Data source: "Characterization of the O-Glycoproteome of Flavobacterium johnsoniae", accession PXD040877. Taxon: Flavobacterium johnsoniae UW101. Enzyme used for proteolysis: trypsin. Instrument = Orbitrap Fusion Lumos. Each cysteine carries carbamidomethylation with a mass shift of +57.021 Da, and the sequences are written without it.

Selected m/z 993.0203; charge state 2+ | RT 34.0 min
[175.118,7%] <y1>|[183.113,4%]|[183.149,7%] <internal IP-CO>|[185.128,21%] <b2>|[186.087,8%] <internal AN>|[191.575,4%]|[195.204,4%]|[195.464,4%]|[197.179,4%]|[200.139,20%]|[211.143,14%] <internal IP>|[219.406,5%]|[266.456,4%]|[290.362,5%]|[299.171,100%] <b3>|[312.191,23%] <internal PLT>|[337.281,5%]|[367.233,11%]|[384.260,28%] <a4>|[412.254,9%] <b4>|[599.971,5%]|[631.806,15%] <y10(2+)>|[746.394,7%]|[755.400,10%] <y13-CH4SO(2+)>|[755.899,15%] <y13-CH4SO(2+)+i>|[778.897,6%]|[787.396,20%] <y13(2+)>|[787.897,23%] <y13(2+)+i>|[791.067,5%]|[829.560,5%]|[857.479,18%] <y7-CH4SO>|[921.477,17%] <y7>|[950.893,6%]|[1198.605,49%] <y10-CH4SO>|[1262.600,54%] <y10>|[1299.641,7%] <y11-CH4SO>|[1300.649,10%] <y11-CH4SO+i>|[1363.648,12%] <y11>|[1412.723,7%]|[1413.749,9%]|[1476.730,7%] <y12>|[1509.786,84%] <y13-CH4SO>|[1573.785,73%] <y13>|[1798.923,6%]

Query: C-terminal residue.
Arginine, symbol R.

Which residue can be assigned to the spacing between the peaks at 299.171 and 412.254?
Spacing 113.083 -> leucine or isoleucine (L/I), residue mass 113.084.

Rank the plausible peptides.
LANIPLTPEDKEM[Oxidation]QLTR, probability 0.99

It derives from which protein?
RagB/SusD domain protein (Fjoh_3524, A5FE35), residues 167 to 183.